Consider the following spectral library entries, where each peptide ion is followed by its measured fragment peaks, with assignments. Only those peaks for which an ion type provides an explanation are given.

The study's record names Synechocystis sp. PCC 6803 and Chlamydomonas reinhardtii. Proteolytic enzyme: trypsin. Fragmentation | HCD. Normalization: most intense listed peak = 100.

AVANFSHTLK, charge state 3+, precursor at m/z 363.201
120.081	14 <immonium F>
129.102	9 <y1-H2O>
130.086	13 <y1-NH3>
143.118	100 <a2>
147.112	18 <y1>
158.093	5 <internal AN-CO>
171.113	17 <b2>
186.087	24 <internal AN>
239.113	7 <internal HT>
326.144	4 <internal SHT>
361.245	10 <y3>
366.703	6 <y6^2>
415.214	8 <y7-NH3^2>
423.725	8 <y7^2>
450.734	4 <y8-NH3^2>
459.245	6 <y8^2>
473.212	4 <internal FSHT>
498.304	9 <y4>
585.335	16 <y5>
714.395	7 <y6-H2O>
732.401	28 <y6>
829.421	5 <y7-NH3>
846.444	8 <y7>
Match confidence: 0.99

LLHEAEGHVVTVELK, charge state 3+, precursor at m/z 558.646
129.102	78 <y1-H2O>
130.086	60 <y1-NH3>
147.113	61 <y1>
260.196	71 <y2>
444.220	70 <b8^2>
483.255	68 <y13^3>
483.590	84 <y13^3 iso1>
589.355	51 <y5>
688.417	100 <y6>
724.380	67 <y13^2>
750.377	46 <b7>
787.486	52 <y7>
Match confidence: 0.99

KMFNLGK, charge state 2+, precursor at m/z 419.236
120.081	32 <immonium F>
129.102	100 <y1-H2O>
130.086	11 <y1-NH3>
147.112	22 <y1>
204.134	48 <y2>
262.118	22 <internal FN>
317.217	16 <y3>
393.159	33 <internal MFN>
410.721	16 <precursor-NH3^2>
431.260	23 <y4>
504.227	29 <b4-NH3>
578.327	60 <y5>
709.368	79 <y6>
Match confidence: 0.99

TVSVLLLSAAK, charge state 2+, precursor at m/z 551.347
173.128	100 <a2>
201.123	20 <b2>
218.149	15 <y2>
270.145	13 <b3-H2O>
376.220	16 <y4>
489.304	15 <y5>
715.472	24 <y7>
901.569	53 <y9>
Match confidence: 0.99